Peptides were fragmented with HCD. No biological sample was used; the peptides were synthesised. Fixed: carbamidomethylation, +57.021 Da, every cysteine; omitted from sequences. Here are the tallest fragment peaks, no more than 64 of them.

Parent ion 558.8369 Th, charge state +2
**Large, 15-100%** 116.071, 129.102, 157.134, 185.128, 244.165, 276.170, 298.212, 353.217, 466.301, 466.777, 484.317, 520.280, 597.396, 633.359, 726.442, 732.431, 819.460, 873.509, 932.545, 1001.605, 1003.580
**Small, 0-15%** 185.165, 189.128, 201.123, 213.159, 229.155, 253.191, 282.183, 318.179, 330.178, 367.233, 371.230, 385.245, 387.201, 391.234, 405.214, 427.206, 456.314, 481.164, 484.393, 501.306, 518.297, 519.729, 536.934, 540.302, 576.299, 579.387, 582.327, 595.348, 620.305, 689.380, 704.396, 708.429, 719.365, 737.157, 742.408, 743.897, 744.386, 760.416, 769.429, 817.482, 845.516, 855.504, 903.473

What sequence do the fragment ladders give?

The precursor m/z of 558.8369 at charge 2+ translates to a neutral mass of 1115.659 Da.

y ladder, read from the C-terminal end, beginning with water plus a proton (19.018):
y1 116.071: +97.053 = P
y2 244.165: +128.094 = K
y3 391.234: +147.069 = F
y4 520.280: +129.046 = E
y5 633.359: +113.079 = L/I
y6 732.431: +99.072 = V
y7 819.460: +87.029 = S
y8 932.545: +113.085 = L/I
y9 1003.580: +71.035 = A
Intact peptide (MH+) less the final y ion: 113.09 = L/I

b series, read from the N-terminus, beginning at a proton (1.007):
b2 185.128: +184.121 = a gap (could be A + L/I, in either order)
b3 298.212: +113.084 = L/I
b4 385.245: +87.033 = S
b5 484.317: +99.072 = V
b6 597.396: +113.079 = L/I
b7 726.442: +129.046 = E
b8 873.509: +147.067 = F
b9 1001.605: +128.096 = K
Interval from the last b ion to the full peptide (MH+ less H2O): 97.05 = P

It matches IAISVIEFKP, which is 1115.659 Da by calculation. Telling L from I takes more than these masses.

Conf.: 0.99
Assigned peaks: 116.071 y1 | 244.165 y2 | 391.234 y3 | 520.280 y4 | 633.359 y5 | 732.431 y6 | 819.460 y7 | 932.545 y8 | 466.777 y8^2+ | 1003.580 y9 | 185.128 b2 | 298.212 b3 | 385.245 b4 | 484.317 b5 | 597.396 b6 | 726.442 b7 | 873.509 b8 | 1001.605 b9 | 501.306 b9^2+ | 367.233 b4-H2O | 466.301 b5-H2O | 579.387 b6-H2O | 708.429 b7-H2O | 855.504 b8-H2O | 157.134 a2 | 845.516 a8 | 185.165 internal VI-CO | 201.123 internal IS | 213.159 internal VI | 276.170 internal FK | 371.230 internal AISV | 387.201 internal EFK-H2O | 405.214 internal EFK | 518.297 internal IEFK